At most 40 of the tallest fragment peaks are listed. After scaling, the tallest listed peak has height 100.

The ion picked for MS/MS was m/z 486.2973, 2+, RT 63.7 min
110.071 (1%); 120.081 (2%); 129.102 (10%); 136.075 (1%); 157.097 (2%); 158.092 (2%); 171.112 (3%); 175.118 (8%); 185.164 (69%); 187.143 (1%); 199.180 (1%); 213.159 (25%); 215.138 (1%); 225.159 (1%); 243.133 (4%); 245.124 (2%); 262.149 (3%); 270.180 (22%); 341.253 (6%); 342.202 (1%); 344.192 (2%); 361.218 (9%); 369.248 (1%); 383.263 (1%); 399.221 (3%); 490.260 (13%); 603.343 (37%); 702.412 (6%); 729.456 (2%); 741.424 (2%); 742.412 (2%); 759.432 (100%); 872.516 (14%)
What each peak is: 175.118 [y(1) +R] | 262.149 [y(2) +S] | 361.218 [y(3) +V] | 490.260 [y(4) +E] | 603.343 [y(5) +L] | 702.412 [y(6) +V] | 759.432 [y(7) +G] | 872.516 [y(8) +L] | 213.159 [b(2) +VL] | 270.180 [b(3) +G] | 369.248 [b(4) +V] | 158.092 [y(1)-NH3] | 245.124 [y(2)-NH3] | 344.192 [y(3)-NH3] | 741.424 [y(7)-H2O] | 742.412 [y(7)-NH3] | 185.164 [a(2)] | 341.253 [a(4)] | 129.102 [int(GV-CO)] | 157.097 [int(GV)] | 171.112 [int(LG)] | 215.138 [int(LE-CO)] | 243.133 [int(LE)] | 342.202 [int(VLE)] | 383.263 [int(LGVL)] | 399.221 [int(GVLE)]
Best candidate: VLGVLEVSR
Assignment confidence: almost certain
Monoisotopic mass: 970.5811 Da
Mass error: -1.1 ppm
Explained intensity: 97%
Protein: Integrin-linked kinase-associated serine/threonine phosphatase 2C (ILKAP, Q9H0C8)
Residues: 283-291
Residues whose order the peaks leave open: none

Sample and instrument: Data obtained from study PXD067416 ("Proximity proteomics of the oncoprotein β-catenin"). The sample is from Homo sapiens. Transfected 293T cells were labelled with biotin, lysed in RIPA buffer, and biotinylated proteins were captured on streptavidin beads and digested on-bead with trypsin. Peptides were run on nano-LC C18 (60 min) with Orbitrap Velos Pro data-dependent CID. The sample: strain: HEK293T; material: cells, streptavidin pull-down of biotinylated proteins; treatment: biotin; dose: 500 µM biotin; time: 3 h biotin labelling; medium: DMEM with 10% fetal bovine serum. The protease used was trypsin. The measurements used LTQ Orbitrap Velos as the mass spectrometer and HCD for fragmentation.